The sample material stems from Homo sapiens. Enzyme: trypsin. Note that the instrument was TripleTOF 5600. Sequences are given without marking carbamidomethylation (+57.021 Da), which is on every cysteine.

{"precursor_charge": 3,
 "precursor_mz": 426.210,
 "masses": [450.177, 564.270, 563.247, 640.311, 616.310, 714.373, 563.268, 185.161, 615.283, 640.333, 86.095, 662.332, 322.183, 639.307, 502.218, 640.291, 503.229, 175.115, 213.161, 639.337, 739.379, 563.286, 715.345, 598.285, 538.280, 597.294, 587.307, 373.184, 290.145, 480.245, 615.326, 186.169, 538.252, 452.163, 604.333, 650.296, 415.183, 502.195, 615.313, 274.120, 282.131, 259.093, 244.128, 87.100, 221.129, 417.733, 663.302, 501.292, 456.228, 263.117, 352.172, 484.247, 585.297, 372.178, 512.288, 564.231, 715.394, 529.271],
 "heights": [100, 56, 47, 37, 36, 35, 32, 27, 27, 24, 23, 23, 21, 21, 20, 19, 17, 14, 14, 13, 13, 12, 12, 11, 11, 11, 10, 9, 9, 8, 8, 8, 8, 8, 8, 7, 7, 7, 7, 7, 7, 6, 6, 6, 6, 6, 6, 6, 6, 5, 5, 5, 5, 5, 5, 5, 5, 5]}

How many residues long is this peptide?
Peptide length = 10 residues.

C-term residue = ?
It is arginine (R).

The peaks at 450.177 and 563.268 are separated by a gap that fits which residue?
Observed difference: 113.091. Matching residue: leucine or isoleucine (L/I). Residue mass: 113.084.

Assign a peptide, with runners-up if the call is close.
DKEEIVICDR (prob. 99%)

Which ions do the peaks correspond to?
| m/z | ion |
|---|---|
| 450.177 | y(3) |
| 714.373 | b(6) |
| 563.268 | y(4) |
| 86.095 | immonium L/I |
| 662.332 | y(5) |
| 502.218 | b(4) |
| 597.294 | b(5)-H2O |
| 290.145 | y(2) |
| 282.131 | y(4)(2+) |
| 244.128 | b(2) |
| 372.178 | int. EEI |

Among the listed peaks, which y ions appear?
y2, y3, y4 and y5.

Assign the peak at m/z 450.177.
m/z 450.177 corresponds to y(3), i.e. the last 3 residues (CDR), charge 1+.

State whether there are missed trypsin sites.
1, on the C-terminal side of K2.

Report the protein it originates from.
Ubiquilin-4 (UBQLN4, Q9NRR5), residues 22 to 31.